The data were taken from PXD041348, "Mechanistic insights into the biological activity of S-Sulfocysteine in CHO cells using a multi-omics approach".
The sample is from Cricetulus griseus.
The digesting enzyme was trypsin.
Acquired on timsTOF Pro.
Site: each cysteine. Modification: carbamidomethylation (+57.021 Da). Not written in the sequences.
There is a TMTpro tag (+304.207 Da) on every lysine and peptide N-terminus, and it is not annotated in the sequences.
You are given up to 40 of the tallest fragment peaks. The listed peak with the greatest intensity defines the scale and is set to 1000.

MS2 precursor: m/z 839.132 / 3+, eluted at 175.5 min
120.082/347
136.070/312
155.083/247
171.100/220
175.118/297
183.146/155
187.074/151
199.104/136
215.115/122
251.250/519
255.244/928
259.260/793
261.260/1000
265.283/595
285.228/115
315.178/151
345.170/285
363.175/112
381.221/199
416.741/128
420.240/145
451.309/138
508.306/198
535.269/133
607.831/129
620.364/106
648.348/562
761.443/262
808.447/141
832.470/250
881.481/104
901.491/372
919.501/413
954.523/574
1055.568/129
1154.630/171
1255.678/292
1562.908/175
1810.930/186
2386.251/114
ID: DDLIASILSEVTPTPLEELR (confidence 99%)
Modifications: only the fixed ones | Chemical formula: C105[13C]7H188N24[15N]2O38 | Calculated monoisotopic mass: 2514.3753 Da | Explained intensity: 27% | Backbone bonds with an ion: 9 of 19 | Precursor neutral mass: 2514.374 Da
Annotated peaks: y1 (175.118) | b1 (420.240) | b2 (535.269) | b3 (648.348) | b5 (832.470) | b6-18 (901.491) | b6 (919.501) | y8 (954.523) | y9 (1055.568) | y10 (1154.630)